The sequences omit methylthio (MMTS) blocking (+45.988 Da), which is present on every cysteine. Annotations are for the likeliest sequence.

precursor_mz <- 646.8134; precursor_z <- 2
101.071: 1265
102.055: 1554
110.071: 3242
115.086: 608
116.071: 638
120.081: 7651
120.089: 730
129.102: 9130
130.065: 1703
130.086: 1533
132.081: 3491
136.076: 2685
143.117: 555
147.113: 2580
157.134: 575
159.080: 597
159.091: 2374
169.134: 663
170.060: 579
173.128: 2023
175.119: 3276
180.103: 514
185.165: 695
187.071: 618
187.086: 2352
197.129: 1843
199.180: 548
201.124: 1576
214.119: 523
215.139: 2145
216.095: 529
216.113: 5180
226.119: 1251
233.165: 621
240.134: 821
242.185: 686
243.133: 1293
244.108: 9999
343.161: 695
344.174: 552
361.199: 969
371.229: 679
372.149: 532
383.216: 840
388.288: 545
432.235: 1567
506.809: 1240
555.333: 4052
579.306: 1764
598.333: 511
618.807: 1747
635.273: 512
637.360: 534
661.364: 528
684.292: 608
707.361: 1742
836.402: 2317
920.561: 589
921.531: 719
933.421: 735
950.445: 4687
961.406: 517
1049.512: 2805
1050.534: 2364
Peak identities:
175.119	y1+ +R
361.199	y2+ +W
432.235	y3+ +A
579.306	y4+ +F
707.361	y5+ +Q
836.402	y6+ +E
950.445	y7+ +N
1049.512	y8+ +V
244.108	b2+ +GW
344.174	y2-NH3+
933.421	y7-NH3+
216.113	a2+
214.119	int. VN
343.161	int. VNE
372.149	int. NEQ
101.071	immonium Q
102.055	immonium E
120.081	immonium F
159.091	immonium W
What it could be:
1) GWVNEQFAWR (99%)
Modifications: none
Chemical formula: C61H81N17O15
Error: +1.9 ppm
Bond coverage: 8 of 9
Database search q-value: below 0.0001
Precursor neutral mass: 1291.612 Da
Residues whose order the peaks leave open: G1-W2

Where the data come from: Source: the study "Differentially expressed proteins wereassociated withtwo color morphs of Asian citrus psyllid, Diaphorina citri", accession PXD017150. Sample from Diaphorina citri. Digestion of the proteins employed trypsin. MS used: Q Exactive.